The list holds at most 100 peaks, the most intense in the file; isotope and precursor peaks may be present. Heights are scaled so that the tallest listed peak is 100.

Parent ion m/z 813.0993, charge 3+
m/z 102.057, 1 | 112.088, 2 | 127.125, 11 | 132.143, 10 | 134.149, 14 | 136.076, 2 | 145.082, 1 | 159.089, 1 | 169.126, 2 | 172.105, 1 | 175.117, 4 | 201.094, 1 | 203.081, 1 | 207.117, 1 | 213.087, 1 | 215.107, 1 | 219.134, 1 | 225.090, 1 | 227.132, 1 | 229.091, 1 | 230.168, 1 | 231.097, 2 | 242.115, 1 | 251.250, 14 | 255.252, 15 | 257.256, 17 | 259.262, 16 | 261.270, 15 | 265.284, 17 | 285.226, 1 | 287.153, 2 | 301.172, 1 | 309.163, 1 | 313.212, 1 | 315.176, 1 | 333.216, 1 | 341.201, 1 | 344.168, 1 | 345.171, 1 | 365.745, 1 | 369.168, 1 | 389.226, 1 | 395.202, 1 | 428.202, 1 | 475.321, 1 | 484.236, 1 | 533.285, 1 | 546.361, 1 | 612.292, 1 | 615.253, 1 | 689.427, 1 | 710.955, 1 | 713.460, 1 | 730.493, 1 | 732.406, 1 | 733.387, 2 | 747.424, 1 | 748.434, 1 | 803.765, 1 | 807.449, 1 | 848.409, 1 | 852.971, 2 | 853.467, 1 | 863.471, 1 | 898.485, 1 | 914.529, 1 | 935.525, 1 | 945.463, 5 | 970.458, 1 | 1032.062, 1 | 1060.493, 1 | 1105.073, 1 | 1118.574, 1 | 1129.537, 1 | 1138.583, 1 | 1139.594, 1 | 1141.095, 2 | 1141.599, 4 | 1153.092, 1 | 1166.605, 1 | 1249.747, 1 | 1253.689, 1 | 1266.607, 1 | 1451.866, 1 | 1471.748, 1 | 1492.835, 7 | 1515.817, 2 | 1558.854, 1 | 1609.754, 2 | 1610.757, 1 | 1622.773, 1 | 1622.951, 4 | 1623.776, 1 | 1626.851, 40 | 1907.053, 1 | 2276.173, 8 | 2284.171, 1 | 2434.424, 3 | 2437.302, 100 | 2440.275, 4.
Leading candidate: [TMTpro]-VAVRPPPVGAEDPDVTASAER (0.60)
Ions assigned:
m/z 175.117: y1
m/z 733.387: y7
m/z 848.409: y8
m/z 945.463: y9
m/z 1060.493: y10
m/z 475.321: b2
m/z 730.493: b4
m/z 365.745: b4++
m/z 1492.835: b12
m/z 852.971: b14++
m/z 1032.062: b18++
m/z 713.460: b4-NH3
m/z 2437.302: precursor
m/z 112.088: imm. R-NH3
m/z 127.125: reporter ion
m/z 132.143: reporter ion
m/z 134.149: reporter ion
m/z 853.467: b14++ isotope

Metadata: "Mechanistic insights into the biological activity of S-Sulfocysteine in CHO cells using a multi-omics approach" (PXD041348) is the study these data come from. Derived from Cricetulus griseus. Conditions of this sample: run type: fraction series; strain: CHO-K1 GS; material: cells; extract: tryptic peptides, high pH reversed-phase fraction; fraction: fraction 2. Enzyme: trypsin. The peptides were measured on timsTOF Pro.